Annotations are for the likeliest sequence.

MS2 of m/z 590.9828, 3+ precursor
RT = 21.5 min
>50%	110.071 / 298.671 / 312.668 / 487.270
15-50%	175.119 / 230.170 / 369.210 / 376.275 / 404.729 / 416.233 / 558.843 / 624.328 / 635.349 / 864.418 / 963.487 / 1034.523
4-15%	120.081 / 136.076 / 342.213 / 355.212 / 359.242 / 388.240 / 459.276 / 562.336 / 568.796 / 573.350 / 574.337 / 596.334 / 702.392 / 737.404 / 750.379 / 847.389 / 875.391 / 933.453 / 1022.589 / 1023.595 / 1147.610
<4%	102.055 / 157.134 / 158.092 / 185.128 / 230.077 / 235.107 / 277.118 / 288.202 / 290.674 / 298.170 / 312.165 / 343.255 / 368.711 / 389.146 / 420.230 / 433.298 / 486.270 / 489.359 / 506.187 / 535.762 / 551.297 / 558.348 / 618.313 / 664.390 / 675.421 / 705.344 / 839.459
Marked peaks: 175.119 = y1, 359.242 = y3, 635.349 = y5, 750.379 = y6, 864.418 = y7, 963.487 = y8, 1034.523 = y9, 1147.610 = y10, 416.233 = b2, 487.270 = b3, 624.328 = b4, 312.668 = b4²⁺, 369.210 = b5²⁺, 404.729 = b6²⁺, 568.796 = b9²⁺, 158.092 = y1-NH3, 342.213 = y3-NH3, 847.389 = y7-NH3, 388.240 = a2, 459.276 = a3, 596.334 = a4, 157.134 = int(LA-CO), 185.128 = int(LA), 230.077 = int(ND), 277.118 = int(FE), 506.187 = int(NDFE), 102.055 = Imm-E, 110.071 = Imm-H, 120.081 = Imm-F, 230.170 = cleaved tag
Hits: {"[+229.1629]-GEAHLAVNDFELAR": "99%"}
Chemical formula: C75[13C]4H124N21[15N]O24
Calculated mass: 1769.9263 Da
Error: +0.1 ppm
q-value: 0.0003
Neutral mass: 1769.927 Da
Order taken from the database: G1-E2, F10-E11, L12-A13

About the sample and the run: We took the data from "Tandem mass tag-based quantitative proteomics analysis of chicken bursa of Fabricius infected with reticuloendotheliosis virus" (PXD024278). Species: Gallus gallus. The study examines how reticuloendotheliosis virus infection changes the proteome of the chicken bursa of Fabricius over time. Uninfected control chickens were compared with chickens 7, 14, 21 and 28 days after intraperitoneal infection, three chickens per group, using TMT labelling with all groups pooled in each multiplexed set. Recorded for this sample: strain: specific-pathogen-free chicken; material: bursa of Fabricius; fraction: 5. Proteins were subjected to digestion with trypsin. These are HCD spectra acquired on Q Exactive Plus.